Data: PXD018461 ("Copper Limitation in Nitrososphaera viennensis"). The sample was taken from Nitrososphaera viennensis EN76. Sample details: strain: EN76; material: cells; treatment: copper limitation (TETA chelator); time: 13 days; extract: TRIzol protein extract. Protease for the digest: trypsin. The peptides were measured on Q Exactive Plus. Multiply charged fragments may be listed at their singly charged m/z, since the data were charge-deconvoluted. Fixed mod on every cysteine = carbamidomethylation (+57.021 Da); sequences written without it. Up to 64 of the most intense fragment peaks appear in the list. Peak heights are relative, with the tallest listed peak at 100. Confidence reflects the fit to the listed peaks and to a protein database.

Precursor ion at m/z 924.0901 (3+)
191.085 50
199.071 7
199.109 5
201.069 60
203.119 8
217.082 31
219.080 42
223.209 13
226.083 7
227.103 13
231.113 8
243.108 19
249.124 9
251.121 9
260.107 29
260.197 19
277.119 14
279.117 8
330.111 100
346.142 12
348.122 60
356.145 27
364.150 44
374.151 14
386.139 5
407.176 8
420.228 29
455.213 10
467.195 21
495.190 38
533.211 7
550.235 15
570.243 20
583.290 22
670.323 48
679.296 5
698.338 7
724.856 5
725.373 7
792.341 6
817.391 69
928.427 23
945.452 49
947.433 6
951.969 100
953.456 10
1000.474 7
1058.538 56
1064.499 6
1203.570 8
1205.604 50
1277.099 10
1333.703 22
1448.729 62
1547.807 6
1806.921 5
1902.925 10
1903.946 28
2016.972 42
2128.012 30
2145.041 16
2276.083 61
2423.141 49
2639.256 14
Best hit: MSEFMQNPEEVDKFLQFSYCIK
Reliability: firm
Modified residues: only the fixed ones
Molecular formula: C124H184N28O38S3
Theoretical neutral mass: 2769.2488 Da
Precursor mass error: -0.1 ppm
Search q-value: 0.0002
Protein's organism: Nitrososphaera viennensis
Ion assignments: 191.09 -> a2, 199.07 -> int(SE-H2O), 199.11 -> int(PE-CO), 201.07 -> b2-H2O, 217.08 -> int(SE), 219.08 -> b2, 227.10 -> int(PE), 243.11 -> int(QN), 249.12 -> int(EF-CO), 251.12 -> int(FM-CO), 260.11 -> int(MQ), 260.20 -> y2, 277.12 -> int(EF), 279.12 -> int(FM), 330.11 -> b3-H2O, 346.14 -> int(SEF-H2O), 348.12 -> b3, 356.15 -> int(PEE), 364.15 -> int(SEF), 374.15 -> int(MQN), 407.18 -> int(FMQ), 420.23 -> y3, 455.21 -> int(PEEV), 467.20 -> a4, 495.19 -> b4, 570.24 -> int(PEEVD), 583.29 -> y4, 670.32 -> y5, 698.34 -> int(PEEVDK), 817.39 -> y6, 928.43 -> y7-NH3, 945.45 -> y7, 951.97 -> y15++, 1000.47 -> y16-NH3++, 1058.54 -> y8, 1064.50 -> y17-NH3++, 1203.57 -> y19-NH3++, 1205.60 -> y9, 1333.70 -> y10, 1448.73 -> y11, 1547.81 -> y12, 1902.93 -> y15, 2016.97 -> y16, 2128.01 -> y17-NH3, 2145.04 -> y17, 2276.08 -> y18, 2423.14 -> y19